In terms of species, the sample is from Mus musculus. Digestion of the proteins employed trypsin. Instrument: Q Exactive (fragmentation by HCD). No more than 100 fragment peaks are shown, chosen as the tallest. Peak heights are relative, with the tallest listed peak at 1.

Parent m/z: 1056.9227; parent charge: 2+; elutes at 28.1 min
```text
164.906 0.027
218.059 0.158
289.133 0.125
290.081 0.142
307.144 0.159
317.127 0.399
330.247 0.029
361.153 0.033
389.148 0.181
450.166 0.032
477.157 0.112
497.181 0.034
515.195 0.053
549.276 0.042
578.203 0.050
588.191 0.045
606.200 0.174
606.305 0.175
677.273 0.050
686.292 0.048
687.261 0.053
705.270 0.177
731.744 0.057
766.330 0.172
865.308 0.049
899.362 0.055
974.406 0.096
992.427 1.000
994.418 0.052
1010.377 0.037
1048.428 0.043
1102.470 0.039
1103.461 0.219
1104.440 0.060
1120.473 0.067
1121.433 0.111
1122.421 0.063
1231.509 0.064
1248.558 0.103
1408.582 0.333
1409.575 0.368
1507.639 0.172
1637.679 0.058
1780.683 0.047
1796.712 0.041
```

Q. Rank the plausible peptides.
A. C[+57.0215]GVC[+57.0215]EVC[+57.0215]QQPEC[+57.0215]GK[+114.0429]C[+57.0215]K
Reliability: high, 99%

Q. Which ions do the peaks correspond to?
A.
992.427  y7
317.127  b3
1409.575  y10 isotope
1408.582  y10
1103.461  y8-NH3
389.148  int(VC[+57.0215]E)
705.270  b6
606.305  y4
606.200  b5
766.330  y5
1507.639  y11
307.144  y2
218.059  b2
290.081  int(C[+57.0215]E)
289.133  a3
477.157  b4
1121.433  b9
1248.558  y9
974.406  y7-H2O
1120.473  y8
1231.509  y9-NH3
687.261  b6-H2O
515.195  int(QPEC[+57.0215])
677.273  a6
578.203  a5
865.308  b7
686.292  int(PEC[+57.0215]GK[+114.0429])
588.191  b5-H2O
549.276  y3
1796.712  y13
1102.470  y8-H2O